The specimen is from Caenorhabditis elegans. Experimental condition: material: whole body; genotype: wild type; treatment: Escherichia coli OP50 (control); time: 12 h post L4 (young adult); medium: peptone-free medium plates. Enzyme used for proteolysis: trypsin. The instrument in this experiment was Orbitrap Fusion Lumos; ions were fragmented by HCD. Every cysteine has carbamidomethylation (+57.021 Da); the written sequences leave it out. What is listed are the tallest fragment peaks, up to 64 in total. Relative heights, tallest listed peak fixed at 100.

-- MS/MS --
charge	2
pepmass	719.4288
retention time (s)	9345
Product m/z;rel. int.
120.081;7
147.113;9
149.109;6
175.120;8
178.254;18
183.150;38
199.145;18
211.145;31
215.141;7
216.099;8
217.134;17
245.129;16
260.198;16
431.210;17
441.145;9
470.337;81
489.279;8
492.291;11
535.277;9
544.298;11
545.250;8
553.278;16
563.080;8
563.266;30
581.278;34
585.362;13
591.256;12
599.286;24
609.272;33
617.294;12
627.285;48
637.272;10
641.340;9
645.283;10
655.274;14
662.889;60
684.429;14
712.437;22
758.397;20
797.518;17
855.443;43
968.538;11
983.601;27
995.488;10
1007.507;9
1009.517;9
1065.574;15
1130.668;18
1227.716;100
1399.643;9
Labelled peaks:
  147.113 y1
  260.198 y2
  470.337 y4
  585.362 y5
  684.429 y6
  797.518 y7
  983.601 y8
  492.291 y8²⁺
  1130.668 y9
  1227.716 y10
  662.889 y11²⁺
  211.145 b2
  641.340 b5
  968.538 b8
  1065.574 b9
  183.150 a2
  217.134 internal PF-CO
  245.129 internal PF
  431.210 internal PFW
  120.081 imm. F
Peptide: LPPFWIVDPIIK
ID confidence: very strong
Mass error: -0.1 ppm
Backbone bonds with an ion: 11 of 11
Source protein: N-terminal acetyltransferase B complex subunit NAA25 homolog (cra-1, Q21986)
Taxon: Caenorhabditis elegans
Neutral mass: 1436.843 Da
Order not fixed by the main ion series: none